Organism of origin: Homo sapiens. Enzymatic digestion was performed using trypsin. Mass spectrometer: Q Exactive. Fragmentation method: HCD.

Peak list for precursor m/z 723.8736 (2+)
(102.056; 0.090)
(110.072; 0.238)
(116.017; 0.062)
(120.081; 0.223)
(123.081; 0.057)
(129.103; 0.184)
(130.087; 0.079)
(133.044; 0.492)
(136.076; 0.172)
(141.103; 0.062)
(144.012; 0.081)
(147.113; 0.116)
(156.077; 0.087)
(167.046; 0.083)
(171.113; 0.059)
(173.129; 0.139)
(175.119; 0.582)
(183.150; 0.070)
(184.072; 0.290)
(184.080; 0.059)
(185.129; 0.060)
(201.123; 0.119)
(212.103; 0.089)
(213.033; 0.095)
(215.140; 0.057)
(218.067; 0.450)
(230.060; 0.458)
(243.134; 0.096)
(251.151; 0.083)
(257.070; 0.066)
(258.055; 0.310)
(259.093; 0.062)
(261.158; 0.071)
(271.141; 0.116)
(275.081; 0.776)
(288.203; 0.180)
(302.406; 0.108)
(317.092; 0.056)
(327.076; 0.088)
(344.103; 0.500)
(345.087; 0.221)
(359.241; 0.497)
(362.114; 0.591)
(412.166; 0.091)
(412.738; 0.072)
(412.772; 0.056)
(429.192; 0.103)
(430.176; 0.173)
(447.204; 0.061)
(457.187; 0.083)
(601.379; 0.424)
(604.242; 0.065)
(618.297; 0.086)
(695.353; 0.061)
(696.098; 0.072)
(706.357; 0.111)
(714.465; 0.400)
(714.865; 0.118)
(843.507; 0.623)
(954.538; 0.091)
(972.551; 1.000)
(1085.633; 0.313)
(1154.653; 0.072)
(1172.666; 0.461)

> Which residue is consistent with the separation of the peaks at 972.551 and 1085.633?
The residue mass of leucine or isoleucine (L/I) is 113.084, which matches the gap of 113.082.

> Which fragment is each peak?
175.119 y1 | 288.203 y2 | 359.241 y3 | 601.379 y4 | 714.465 y5 | 843.507 y6 | 972.551 y7 | 1085.633 y8 | 1172.666 y9 | 275.081 b2 | 362.114 b3 | 604.242 b5 | 954.538 y7-H2O | 1154.653 y9-H2O | 257.070 b2-H2O | 258.055 b2-NH3 | 344.103 b3-H2O | 345.087 b3-NH3 | 457.187 b4-H2O | 133.044 a1 | 714.865 prec-H2O++ | 173.129 internal SL-CO | 185.129 internal AL | 201.123 internal SL | 215.140 internal LE-CO | 243.134 internal LE | 259.093 internal EE | 102.056 imm E

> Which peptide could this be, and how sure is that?
C[Carbamidomethyl]NSLEEIK[GG]ALR, secure

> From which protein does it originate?
Spectrin alpha chain, non-erythrocytic 1 (SPTAN1, Q13813), residues 2120 to 2130.

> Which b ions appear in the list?
b2, b3 and b5.